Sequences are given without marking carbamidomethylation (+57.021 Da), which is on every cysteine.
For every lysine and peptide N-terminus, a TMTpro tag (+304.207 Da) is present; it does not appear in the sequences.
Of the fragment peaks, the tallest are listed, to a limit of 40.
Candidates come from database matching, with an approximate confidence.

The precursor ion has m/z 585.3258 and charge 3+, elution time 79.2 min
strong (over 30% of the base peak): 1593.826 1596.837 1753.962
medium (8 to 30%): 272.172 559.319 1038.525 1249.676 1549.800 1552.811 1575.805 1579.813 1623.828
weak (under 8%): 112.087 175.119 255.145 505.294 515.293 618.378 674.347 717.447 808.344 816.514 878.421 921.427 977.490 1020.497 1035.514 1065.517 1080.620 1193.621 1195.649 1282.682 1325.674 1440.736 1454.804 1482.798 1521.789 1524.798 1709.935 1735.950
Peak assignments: y1 +R 175.119, y2 +P 272.172, y5 +SVT 559.319, y6 +D 674.347, y11 1249.676, b2 +AE 505.294, b3 +L 618.378, b4 +V 717.447, b5 +V 816.514, b7 +IE[Cation:Na] 1080.620, b8 +D 1195.649, b9 +S 1282.682, b11 +VT 1482.798, y2-NH3 255.145, y7-NH3 808.344, y8-NH3 921.427, y9-NH3 1020.497, a11 1454.804, p 1753.962, immonium R-NH3 112.087
What it could be: {"AELVVIEDSVTPR + a sodium ion in place of a proton (+21.982 Da) (site open)": "good"}
Protein match: Paralemmin-1 (Palm, Q920Q0); Precursor neutral mass: 1752.956 Da

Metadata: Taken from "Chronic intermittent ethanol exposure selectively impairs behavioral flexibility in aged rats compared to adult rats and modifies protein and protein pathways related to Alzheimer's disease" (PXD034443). The sample was taken from Rattus norvegicus. Recorded for this sample: material: hippocampus; time: aged (70 weeks old at start); tmt mix: ethanol gavage and water gavage rats; fraction: 18. The digestion used trypsin. Spectra were acquired on Q Exactive HF.